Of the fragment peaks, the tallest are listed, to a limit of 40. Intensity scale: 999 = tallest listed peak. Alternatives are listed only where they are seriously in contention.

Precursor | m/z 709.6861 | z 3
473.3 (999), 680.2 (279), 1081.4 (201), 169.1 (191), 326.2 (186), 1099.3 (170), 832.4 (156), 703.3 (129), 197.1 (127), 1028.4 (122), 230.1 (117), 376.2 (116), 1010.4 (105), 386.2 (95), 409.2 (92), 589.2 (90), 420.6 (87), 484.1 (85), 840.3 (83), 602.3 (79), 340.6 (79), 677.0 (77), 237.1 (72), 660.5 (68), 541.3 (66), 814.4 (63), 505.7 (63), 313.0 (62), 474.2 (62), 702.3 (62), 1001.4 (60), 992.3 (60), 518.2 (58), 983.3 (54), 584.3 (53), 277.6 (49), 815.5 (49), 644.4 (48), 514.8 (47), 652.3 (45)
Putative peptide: [TMT6plex]-SS[Phospho]PVC[Carbamidomethyl]STAPVETEPK[TMT6plex] (0.85); else [TMT6plex]-S[Phospho]SPVC[Carbamidomethyl]STAPVETEPK[TMT6plex] (0.15)
The peaks do not settle the modification site.
Modified residues: a TMT 6/10/11-plex tag on the N-terminus, phosphorylation on S2, carbamidomethylation on C5 and a TMT 6/10/11-plex tag on K15
Elemental formula: C82[13C]8H150N19[15N]2O33PS
Precursor error: -0.4 ppm
Explained intensity: 66%
Backbone bonds with an ion: 9 of 14
Protein's organism: Homo sapiens
Order not shown by the fragments: S1-S2, P3-V4, S6-A8, P9-V10
Annotated peaks under the best match:
473.3 (999) y2, 680.2 (279) b4, 1081.4 (201) b8-H2O, 169.1 (191) none, 326.2 (186) none, 1099.3 (170) b8, 832.4 (156) y5, 703.3 (129) y4, 197.1 (127) none, 1028.4 (122) y7 or b7, 230.1 (117) none, 376.2 (116) y1, 1010.4 (105) b7-H2O, 386.2 (95) b2-H3PO4, 409.2 (92) none, 589.2 (90) none, 420.6 (87) b5++, 484.1 (85) b2, 840.3 (83) b5, 602.3 (79) y3, 340.6 (79) none, 677.0 (77) none, 237.1 (72) y2++, 660.5 (68) none, 541.3 (66) none, 814.4 (63) y5-H2O, 505.7 (63) none, 313.0 (62) none, 474.2 (62) y2 iso1, 702.3 (62) none, 1001.4 (60) b8-H3PO4, 992.3 (60) none, 518.2 (58) none, 983.3 (54) none, 584.3 (53) y3-H2O, 277.6 (49) none, 815.5 (49) none, 644.4 (48) y10++, 514.8 (47) none, 652.3 (45) a4

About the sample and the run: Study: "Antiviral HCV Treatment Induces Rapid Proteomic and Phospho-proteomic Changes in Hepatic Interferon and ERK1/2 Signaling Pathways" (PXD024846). Biological source: Homo sapiens. Data were collected on Orbitrap Fusion. Fragment tolerance: 0.5 m/z.